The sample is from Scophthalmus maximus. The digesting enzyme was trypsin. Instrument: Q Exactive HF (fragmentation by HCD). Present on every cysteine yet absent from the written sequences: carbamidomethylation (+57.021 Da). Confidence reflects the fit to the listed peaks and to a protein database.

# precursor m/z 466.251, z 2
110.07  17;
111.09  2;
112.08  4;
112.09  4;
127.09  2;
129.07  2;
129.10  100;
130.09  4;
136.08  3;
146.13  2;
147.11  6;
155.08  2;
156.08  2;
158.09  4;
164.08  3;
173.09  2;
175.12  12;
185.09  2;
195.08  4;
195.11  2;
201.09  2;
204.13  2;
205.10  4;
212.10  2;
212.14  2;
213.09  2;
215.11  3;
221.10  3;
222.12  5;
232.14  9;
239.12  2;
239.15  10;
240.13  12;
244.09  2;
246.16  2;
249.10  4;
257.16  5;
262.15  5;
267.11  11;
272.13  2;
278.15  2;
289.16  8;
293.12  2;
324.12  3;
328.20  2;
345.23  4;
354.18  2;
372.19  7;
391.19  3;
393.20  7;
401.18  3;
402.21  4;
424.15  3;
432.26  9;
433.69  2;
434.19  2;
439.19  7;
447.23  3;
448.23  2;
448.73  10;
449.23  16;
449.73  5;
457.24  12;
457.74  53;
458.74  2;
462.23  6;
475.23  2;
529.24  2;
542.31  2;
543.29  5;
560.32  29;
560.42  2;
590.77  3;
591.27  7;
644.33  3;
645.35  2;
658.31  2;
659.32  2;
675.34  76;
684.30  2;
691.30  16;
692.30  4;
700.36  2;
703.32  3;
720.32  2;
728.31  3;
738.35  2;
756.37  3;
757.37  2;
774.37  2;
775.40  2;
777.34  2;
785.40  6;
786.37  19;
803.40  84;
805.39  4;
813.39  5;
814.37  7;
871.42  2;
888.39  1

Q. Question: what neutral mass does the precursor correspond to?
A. 930.487 Da, where the mass equals 2 times (m/z − 1.00728).

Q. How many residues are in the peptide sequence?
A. A total of 8 residues.

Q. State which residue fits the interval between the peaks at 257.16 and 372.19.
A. The gap equals 115.03 and corresponds to aspartate (D), which has a residue mass of 115.03.

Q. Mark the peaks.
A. imm. R-NH3 = 112.09; y1-NH3 = 158.09; y1 = 175.12; y2-NH3 = 215.11; y2 = 232.14; b2-H2O = 239.15; b2-NH3 = 240.13; internal-QD = 244.09; b2 = 257.16; y3-NH3 = 328.20; y3 = 345.23; b3-H2O = 354.18; b3 = 372.19; y7-H2O 2+ = 393.20; y7 2+ = 402.21; y4 = 432.26; precursor-NH3 2+ = 457.74; y5-H2O = 542.31; y5-NH3 = 543.29; y5 = 560.32; y6-NH3 = 658.31; y6 = 675.34; b6 = 700.36; y7-H2O = 785.40; y7-NH3 = 786.37; y7 = 803.40

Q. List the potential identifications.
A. KQDQSLGR, 99%

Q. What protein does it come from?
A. Ras GTPase-activating-like protein IQGAP1 (F2P81_013838, A0A6A4SUJ0), residues 913 to 920 (other genes whose proteins hold it: 2).

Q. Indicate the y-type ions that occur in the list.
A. y1, y2, y3, y4, y5, y6 and y7.